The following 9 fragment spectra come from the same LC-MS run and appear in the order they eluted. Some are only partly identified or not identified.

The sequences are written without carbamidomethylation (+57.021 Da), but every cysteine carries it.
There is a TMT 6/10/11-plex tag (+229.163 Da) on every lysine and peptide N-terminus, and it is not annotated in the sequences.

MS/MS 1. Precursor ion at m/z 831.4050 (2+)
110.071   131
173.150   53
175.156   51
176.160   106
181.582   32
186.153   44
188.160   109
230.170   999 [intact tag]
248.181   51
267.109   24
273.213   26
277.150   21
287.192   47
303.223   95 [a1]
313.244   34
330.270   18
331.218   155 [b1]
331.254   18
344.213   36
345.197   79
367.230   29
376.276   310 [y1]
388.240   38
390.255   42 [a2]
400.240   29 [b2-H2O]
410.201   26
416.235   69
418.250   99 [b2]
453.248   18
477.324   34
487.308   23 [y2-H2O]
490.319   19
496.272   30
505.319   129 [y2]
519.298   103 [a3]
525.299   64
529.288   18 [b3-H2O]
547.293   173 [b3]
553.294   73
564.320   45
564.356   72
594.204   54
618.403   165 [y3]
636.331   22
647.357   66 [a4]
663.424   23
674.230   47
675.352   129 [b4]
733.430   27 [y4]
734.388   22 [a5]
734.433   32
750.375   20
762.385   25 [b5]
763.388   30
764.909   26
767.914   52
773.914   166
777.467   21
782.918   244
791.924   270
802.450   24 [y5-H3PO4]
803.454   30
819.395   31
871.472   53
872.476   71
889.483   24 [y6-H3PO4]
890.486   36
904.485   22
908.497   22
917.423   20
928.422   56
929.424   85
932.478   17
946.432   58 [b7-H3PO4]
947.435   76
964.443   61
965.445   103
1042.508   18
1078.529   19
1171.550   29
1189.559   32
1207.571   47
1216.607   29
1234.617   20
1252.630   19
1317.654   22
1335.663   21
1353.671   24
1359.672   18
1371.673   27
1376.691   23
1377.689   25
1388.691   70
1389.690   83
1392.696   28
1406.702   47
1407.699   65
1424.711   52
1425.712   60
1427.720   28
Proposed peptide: TSEQSS[+79.9663]DIEK
ID confidence: high
Precursor mass error: -0.5 ppm
Share of listed intensity explained: 41%
From protein: Actin-1 (ACT1, Q8I4X0)
Protein positions: 230-239
Organism: Plasmodium falciparum
Precursor neutral mass: 1660.795 Da
Order taken from the database: none

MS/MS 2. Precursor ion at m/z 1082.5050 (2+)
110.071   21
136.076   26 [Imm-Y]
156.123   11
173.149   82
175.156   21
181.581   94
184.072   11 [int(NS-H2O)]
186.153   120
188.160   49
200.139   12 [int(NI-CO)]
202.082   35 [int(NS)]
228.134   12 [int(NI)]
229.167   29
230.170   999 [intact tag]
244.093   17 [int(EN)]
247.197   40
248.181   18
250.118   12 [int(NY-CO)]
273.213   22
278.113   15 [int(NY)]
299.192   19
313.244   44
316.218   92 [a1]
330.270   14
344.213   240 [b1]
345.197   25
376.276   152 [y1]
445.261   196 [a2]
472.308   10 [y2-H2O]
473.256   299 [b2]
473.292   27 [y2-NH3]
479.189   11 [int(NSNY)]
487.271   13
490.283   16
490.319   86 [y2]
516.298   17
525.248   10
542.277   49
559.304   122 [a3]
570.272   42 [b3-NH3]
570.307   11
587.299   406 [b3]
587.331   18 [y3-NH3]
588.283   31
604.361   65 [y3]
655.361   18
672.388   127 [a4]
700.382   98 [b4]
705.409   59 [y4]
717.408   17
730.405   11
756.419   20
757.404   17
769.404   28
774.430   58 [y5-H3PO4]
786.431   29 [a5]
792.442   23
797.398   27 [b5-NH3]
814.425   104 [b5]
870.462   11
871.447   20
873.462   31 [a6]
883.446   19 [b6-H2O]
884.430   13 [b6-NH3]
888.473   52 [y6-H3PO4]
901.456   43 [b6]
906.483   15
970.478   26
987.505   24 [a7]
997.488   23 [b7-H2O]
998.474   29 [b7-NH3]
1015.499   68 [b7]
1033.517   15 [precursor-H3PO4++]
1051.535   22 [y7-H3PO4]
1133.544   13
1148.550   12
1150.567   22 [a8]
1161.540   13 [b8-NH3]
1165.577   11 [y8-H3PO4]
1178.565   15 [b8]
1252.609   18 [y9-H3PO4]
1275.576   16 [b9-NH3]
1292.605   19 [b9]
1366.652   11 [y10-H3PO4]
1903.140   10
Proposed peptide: NENINSNYNS[+79.9663]TNNK
ID confidence: high
Precursor mass error: -2.1 ppm
Share of listed intensity explained: 79%
From protein: Copper-transporting ATPase (PF3D7_0904900, Q8I3A0)
Protein positions: 255-268
Organism: Plasmodium falciparum
Precursor neutral mass: 2162.995 Da
Order taken from the database: none

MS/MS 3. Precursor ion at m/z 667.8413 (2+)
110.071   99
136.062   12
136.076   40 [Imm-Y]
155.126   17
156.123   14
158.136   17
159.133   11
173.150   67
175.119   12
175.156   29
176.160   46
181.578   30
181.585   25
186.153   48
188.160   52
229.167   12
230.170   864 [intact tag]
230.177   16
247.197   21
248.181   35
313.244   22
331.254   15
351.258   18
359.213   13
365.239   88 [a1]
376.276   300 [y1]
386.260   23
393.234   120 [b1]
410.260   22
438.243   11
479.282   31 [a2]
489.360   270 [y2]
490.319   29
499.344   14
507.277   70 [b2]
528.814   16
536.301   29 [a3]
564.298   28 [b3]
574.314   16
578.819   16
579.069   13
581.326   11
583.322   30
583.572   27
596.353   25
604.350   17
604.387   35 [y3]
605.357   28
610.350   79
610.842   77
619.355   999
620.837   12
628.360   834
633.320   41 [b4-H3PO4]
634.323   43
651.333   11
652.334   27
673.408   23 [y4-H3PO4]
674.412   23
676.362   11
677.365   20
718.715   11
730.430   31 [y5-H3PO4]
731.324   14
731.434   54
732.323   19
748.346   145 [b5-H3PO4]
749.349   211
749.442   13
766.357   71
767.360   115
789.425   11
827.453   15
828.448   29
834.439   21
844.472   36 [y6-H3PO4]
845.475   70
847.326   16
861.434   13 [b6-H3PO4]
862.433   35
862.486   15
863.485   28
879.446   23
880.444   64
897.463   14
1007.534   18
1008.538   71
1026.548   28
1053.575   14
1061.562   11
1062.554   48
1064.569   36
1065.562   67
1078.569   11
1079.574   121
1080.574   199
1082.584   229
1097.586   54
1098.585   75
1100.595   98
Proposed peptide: YNGS[+79.9663]DIK
ID confidence: high
Precursor mass error: -0.3 ppm
Share of listed intensity explained: 30%
From protein: Clathrin light chain (PF3D7_1435500, Q8ILA9)
Protein positions: 103-109
Organism: Plasmodium falciparum
Precursor neutral mass: 1333.668 Da
Order taken from the database: none

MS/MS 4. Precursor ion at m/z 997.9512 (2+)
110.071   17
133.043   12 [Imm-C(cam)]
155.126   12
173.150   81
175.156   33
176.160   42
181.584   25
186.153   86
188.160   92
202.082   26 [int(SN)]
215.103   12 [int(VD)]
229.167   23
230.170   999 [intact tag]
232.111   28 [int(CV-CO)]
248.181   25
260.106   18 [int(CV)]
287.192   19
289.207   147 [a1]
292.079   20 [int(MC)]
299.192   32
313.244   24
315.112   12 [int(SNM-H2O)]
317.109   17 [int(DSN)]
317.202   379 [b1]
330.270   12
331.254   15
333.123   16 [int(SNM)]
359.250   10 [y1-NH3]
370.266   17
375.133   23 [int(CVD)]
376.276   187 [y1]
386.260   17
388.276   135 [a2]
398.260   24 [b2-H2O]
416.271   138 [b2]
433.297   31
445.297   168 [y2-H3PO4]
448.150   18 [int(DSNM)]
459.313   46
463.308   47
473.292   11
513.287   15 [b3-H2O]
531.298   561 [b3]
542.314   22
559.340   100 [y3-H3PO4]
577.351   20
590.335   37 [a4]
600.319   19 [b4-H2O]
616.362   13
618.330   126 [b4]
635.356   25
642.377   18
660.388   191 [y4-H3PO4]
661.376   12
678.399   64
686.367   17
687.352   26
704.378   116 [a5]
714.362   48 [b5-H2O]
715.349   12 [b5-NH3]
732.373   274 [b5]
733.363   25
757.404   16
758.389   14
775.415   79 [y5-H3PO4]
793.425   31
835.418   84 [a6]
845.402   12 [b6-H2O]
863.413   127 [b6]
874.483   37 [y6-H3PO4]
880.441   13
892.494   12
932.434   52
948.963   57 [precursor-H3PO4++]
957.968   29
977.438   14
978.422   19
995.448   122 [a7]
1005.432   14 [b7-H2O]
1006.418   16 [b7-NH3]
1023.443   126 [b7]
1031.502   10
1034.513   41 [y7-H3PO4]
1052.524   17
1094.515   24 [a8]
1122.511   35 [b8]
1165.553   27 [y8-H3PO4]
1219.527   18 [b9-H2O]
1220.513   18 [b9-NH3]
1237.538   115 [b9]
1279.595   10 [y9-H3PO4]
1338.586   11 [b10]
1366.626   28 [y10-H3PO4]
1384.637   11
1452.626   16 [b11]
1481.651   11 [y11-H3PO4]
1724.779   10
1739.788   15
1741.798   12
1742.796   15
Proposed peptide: SVDSNMCVDTNS[+79.9663]K
ID confidence: medium
Competing matches: SVDSNMCVDT[+79.9663]NSK - very low
The fragments leave the site open.
From protein: Uncharacterized protein (PF3D7_0924400, Q8I2R3)
Protein positions: 631-643
Organism: Plasmodium falciparum
Precursor neutral mass: 1993.888 Da

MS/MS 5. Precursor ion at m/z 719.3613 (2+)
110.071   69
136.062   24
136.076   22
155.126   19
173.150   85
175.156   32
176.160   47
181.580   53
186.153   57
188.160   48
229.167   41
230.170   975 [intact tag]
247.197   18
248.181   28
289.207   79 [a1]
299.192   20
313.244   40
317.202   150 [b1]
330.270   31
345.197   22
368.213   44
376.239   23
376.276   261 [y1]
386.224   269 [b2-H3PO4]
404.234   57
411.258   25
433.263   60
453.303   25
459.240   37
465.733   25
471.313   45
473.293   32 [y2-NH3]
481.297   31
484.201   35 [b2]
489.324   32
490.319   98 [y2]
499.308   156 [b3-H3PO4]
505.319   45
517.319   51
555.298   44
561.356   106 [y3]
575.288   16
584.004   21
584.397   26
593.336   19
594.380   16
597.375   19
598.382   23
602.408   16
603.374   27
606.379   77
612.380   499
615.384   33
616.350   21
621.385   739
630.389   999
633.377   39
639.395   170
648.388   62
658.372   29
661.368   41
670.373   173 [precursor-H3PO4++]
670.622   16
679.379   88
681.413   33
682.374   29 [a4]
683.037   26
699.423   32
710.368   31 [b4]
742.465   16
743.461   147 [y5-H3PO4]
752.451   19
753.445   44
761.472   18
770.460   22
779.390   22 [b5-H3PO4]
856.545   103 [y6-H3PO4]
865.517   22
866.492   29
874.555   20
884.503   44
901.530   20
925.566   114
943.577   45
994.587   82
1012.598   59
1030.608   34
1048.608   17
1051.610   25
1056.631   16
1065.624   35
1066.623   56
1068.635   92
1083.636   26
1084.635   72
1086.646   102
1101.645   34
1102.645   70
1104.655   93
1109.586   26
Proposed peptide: SS[+79.9663]LIS[+79.9663]ANK
ID confidence: low
Competing matches: S[+79.9663]SLIS[+79.9663]ANK - very low; SS[+79.9663]IIS[+79.9663]ANK - very low
Precursor neutral mass: 1436.708 Da

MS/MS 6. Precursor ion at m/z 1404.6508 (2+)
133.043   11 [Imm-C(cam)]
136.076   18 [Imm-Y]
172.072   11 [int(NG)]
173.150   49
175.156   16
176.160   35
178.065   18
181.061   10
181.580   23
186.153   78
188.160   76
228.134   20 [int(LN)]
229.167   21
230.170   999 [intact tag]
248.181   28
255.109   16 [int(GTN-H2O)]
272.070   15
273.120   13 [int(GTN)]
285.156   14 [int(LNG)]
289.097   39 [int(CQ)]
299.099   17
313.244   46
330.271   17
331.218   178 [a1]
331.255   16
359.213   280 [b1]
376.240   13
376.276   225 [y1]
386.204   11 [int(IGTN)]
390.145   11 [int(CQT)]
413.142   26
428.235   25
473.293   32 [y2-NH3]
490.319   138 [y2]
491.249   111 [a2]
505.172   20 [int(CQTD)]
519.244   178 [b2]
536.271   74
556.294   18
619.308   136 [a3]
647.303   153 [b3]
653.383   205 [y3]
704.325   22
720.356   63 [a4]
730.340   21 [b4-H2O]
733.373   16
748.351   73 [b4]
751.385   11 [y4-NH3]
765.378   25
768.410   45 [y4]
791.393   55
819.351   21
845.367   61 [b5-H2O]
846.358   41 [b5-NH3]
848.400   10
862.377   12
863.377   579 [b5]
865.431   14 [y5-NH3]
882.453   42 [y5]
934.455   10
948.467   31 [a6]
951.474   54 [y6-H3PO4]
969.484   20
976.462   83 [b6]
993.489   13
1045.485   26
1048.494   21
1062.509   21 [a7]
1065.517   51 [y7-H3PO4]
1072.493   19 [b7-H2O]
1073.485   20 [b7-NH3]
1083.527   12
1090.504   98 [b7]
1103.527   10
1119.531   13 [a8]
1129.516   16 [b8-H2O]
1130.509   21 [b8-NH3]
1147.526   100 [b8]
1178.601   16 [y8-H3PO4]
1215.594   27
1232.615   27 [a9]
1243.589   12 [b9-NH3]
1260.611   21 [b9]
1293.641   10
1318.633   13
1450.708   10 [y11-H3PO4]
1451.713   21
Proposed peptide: ECQTDLNGIGTNLNS[+79.9663]NDYNK
ID confidence: low
Competing matches: ECQTDLNGIGT[+79.9663]NLNSNDYNK - low
The fragments leave the site open.
From protein: Translation initiation factor SUI1, putative (PF3D7_0907600, Q8I375)
Protein positions: 361-380
Organism: Plasmodium falciparum
Precursor neutral mass: 2807.287 Da

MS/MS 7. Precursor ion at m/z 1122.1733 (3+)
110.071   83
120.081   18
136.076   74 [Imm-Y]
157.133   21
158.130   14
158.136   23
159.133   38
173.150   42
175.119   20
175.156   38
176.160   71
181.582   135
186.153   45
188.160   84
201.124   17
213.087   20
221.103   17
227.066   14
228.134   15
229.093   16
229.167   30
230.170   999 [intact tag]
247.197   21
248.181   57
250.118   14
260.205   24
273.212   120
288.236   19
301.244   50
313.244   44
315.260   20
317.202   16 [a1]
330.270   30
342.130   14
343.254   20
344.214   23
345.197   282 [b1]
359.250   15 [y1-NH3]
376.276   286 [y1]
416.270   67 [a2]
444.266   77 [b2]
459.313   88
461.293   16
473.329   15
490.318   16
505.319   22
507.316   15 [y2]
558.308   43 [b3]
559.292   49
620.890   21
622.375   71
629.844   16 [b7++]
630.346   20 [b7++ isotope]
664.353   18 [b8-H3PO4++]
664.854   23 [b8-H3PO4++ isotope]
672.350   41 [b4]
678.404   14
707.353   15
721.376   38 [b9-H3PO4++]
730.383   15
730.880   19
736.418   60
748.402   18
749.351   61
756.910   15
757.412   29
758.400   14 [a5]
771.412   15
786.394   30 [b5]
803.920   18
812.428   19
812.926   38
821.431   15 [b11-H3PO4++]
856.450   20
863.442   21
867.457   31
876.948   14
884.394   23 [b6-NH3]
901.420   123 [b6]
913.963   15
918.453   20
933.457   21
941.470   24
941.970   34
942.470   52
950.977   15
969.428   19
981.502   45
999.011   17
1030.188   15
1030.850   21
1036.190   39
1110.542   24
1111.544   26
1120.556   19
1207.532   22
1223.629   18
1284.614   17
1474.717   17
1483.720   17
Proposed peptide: DVNNNDKS[+79.9663]NVTEELENM[+15.9949]NY[+79.9663]MK
ID confidence: medium
Competing matches: DVNNNDKS[+79.9663]NVT[+79.9663]EELENM[+15.9949]NYMK - very low; DVNNNDKSNVT[+79.9663]EELENM[+15.9949]NY[+79.9663]MK - very low
The fragments leave the site open.
From protein: Myosin E, putative (PF3D7_0613900, C6KSY1)
Protein positions: 1515-1535
Organism: Plasmodium falciparum
Precursor neutral mass: 3363.498 Da

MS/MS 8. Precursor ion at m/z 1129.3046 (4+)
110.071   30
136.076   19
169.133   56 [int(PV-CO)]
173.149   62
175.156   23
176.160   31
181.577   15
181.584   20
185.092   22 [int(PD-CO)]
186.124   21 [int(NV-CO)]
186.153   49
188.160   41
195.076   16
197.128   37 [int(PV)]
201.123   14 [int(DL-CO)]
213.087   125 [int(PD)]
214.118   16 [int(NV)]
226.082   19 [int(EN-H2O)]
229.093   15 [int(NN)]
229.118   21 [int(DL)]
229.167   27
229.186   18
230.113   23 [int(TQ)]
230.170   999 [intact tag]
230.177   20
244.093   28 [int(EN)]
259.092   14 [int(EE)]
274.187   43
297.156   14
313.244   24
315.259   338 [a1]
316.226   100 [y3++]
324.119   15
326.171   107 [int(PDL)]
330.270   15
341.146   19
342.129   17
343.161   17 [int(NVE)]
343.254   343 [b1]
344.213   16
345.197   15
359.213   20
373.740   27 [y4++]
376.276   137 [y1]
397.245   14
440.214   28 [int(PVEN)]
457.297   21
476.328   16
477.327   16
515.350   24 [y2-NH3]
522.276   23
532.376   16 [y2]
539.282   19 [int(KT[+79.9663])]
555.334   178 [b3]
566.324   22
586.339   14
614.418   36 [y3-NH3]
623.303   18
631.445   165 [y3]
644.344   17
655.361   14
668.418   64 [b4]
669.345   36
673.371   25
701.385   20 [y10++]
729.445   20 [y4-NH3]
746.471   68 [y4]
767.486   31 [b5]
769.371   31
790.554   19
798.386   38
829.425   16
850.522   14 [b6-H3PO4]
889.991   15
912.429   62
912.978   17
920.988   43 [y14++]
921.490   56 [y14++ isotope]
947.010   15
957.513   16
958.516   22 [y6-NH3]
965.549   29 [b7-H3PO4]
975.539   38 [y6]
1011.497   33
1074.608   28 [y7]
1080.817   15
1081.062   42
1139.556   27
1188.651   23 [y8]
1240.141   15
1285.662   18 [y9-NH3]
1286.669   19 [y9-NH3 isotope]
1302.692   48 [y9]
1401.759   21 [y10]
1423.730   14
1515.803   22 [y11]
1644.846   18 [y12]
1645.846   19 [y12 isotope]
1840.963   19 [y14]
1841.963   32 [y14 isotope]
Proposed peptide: IPDLVT[+79.9663]DENEKT[+79.9663]NVEETQPVENVNNVNDDVRK
ID confidence: low
Competing matches: IPDLVT[+79.9663]DENEKTNVEET[+79.9663]QPVENVNNVNDDVRK - very low; IPDLVTDENEKT[+79.9663]NVEET[+79.9663]QPVENVNNVNDDVRK - very low
The fragments leave the site open.
From protein: ELM2 domain-containing protein (PF3D7_0108500, Q8I257)
Protein positions: 24-55
Organism: Plasmodium falciparum
Precursor neutral mass: 4513.189 Da

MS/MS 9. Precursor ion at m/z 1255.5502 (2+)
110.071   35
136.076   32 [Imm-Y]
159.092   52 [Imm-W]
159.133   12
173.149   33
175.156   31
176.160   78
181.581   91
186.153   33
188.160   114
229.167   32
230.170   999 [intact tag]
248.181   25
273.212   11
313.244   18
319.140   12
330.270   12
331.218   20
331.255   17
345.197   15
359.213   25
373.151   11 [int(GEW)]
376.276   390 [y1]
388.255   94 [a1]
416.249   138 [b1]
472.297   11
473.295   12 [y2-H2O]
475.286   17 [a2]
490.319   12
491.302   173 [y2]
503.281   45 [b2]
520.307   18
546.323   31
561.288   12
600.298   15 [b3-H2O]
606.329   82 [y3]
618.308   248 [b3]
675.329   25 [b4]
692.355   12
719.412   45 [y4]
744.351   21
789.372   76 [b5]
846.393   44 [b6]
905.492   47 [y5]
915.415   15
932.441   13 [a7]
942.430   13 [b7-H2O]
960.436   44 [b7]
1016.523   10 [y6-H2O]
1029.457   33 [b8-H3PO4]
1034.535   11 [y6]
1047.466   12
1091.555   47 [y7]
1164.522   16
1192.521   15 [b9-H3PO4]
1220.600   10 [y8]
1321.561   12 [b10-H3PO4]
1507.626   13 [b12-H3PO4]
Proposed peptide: WSDGNGNS[+79.9663]YEGEWLDDK
ID confidence: high
Precursor mass error: +0.7 ppm
Share of listed intensity explained: 78%
From protein: MORN repeat protein, putative (PF3D7_1461400, Q8IKL8)
Protein positions: 88-104
Organism: Plasmodium falciparum
Precursor neutral mass: 2509.086 Da
Order taken from the database: S8-Y9

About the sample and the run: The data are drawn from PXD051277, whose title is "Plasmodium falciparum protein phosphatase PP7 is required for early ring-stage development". This one is from Plasmodium falciparum 3D7. The sample: strain: 3D7 DiCre PP7-HA:loxP; material: schizonts (saponin-lysed parasite pellet); medium: RPMI 1640 with Albumax II in human erythrocytes; extract: SMOAC phosphopeptide enrichment, basic reversed-phase fractionation; tmt channels: vehicle (DMSO) vs rapamycin-induced PP7 disruption, 5 each; fraction: fraction 4. Enzyme used for proteolysis: trypsin. Data were collected with HCD fragmentation on Orbitrap Eclipse.